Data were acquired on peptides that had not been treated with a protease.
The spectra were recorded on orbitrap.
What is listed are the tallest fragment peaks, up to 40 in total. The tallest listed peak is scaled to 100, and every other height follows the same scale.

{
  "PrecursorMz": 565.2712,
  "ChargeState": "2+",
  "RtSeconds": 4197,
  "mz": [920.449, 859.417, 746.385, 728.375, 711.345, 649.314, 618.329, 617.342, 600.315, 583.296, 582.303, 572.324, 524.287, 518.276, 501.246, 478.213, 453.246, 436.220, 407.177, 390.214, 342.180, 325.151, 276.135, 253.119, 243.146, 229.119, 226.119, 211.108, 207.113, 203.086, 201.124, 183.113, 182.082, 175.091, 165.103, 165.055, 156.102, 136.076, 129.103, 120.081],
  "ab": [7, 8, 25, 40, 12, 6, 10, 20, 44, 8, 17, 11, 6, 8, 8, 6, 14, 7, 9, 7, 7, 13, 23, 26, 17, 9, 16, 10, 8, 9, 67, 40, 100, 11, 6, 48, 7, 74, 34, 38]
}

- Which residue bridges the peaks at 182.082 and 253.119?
  A difference of 71.037 is observed; it matches alanine (A), residue mass 71.037.

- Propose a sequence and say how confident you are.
  * EVNKFQMAY: 0.99

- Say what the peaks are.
  120.08: imm. F | 136.08: imm. Y | 175.09: internal MA-CO | 182.08: y1 | 201.12: a2 | 203.09: internal MA | 211.11: b2-H2O | 229.12: b2 | 243.15: internal NK | 253.12: y2 | 276.14: internal FQ | 325.15: b3-H2O | 390.21: internal NKF | 407.18: internal FQM | 453.25: b4-H2O | 478.21: internal FQMA | 518.28: internal NKFQ | 600.32: b5-H2O | 618.33: b5 | 728.38: b6-H2O | 746.39: b6 | 859.42: b7-H2O

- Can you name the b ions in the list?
  b2, b5 and b6.

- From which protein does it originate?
  Signal recognition particle 14 kDa protein (SRP14, P37108), residues 75 to 83.